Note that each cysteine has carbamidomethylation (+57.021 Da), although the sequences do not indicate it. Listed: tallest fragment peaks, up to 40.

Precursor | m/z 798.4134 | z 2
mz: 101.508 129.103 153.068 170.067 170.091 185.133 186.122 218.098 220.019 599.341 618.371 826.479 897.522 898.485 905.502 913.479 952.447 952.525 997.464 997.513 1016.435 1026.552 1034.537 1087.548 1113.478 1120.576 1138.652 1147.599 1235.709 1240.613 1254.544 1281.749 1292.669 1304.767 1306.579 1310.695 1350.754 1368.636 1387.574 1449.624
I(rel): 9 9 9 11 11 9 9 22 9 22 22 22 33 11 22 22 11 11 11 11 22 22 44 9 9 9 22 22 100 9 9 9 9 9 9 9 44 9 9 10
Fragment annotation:
- 1235.709: y12
- 1350.754: y13
- 897.522: y9
- 218.098: a2
- 599.341: y6
- 826.479: y8
- 1138.652: y11
- 997.464: b9
- 129.103: y1-H2O
Match: NMDPQLANLPAGNLK [0.90]
Modified residues: none
Molecular formula: C68H114N20O22S
Precursor mass error: -0.9 ppm
Stretches of unproven order: N1-M2, Q5-L6, N8-L9, P10-K15

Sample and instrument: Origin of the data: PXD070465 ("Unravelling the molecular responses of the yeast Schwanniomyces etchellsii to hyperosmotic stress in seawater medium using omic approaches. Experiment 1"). Conditions of this sample: organism: Schwanniomyces etchellsii; strain: CECT 11406; material: yeast cells. Digestion of the proteins employed trypsin. Acquisition was done on TripleTOF 6600+.